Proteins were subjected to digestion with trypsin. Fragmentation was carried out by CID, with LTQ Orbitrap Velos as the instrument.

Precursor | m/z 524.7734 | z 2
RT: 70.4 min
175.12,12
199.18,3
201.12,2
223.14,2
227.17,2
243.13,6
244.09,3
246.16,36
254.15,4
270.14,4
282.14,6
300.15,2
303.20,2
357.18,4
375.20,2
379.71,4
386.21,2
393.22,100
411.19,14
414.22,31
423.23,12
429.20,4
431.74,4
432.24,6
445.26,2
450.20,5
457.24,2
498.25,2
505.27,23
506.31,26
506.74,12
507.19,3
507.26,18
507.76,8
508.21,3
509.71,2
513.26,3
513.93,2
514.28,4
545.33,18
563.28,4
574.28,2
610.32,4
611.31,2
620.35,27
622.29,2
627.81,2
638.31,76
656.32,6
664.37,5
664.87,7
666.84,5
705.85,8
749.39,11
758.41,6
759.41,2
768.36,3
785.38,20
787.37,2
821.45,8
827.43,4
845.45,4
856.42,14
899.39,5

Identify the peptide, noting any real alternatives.
- EGLENIFAR	99%

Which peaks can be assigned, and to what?
175.12 [y1], 243.13 [LE internal], 244.09 [EN internal], 246.16 [y2], 282.14 [b3-H2O], 300.15 [b3], 357.18 [LEN internal], 375.20 [y6²⁺], 393.22 [y3], 411.19 [b4-H2O], 423.23 [y7-NH3²⁺], 429.20 [b4], 431.74 [y7²⁺], 506.31 [y4], 620.35 [y5], 638.31 [b6-H2O], 656.32 [b6], 749.39 [y6], 785.38 [b7-H2O], 845.45 [y7-NH3], 856.42 [b8-H2O]